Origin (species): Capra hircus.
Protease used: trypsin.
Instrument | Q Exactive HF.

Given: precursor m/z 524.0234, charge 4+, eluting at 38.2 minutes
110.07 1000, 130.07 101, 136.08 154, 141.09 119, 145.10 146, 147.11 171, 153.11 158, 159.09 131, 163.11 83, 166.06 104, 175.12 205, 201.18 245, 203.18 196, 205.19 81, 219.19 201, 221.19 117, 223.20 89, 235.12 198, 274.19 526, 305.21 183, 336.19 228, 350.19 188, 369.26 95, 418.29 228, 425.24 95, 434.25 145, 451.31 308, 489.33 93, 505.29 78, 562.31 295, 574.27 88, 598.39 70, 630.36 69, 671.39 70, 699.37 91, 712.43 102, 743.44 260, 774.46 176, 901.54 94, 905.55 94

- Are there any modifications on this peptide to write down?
  Yes. On the peptide: an iTRAQ 8-plex tag on the N-terminus and an iTRAQ 8-plex tag on K12.

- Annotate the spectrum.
  m/z 451.31: y1
m/z 598.39: y2
m/z 712.43: y3
m/z 425.24: y4++
m/z 434.25: b1
m/z 505.29: b2
m/z 562.31: b3
m/z 699.37: b4
m/z 350.19: b4++
m/z 574.27: b7++
m/z 110.07: imm(H)
m/z 159.09: imm(W)
m/z 305.21: intact tag

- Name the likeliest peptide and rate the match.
  - [+304.2054]-EAGHFWDPHNFK[+304.2054] (confidence 0.99)

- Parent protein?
  Rho guanine nucleotide exchange factor 17 (ARHGEF17, A0A452DML9), residues 1795 to 1806 (other genes whose proteins hold it: 1).

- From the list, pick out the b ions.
  b1, b2, b3, b4 and b7.

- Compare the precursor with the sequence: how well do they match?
  The calculated m/z comes out at 524.0258, for an error of -4.5 ppm.

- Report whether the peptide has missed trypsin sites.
  Missed cleavages: none.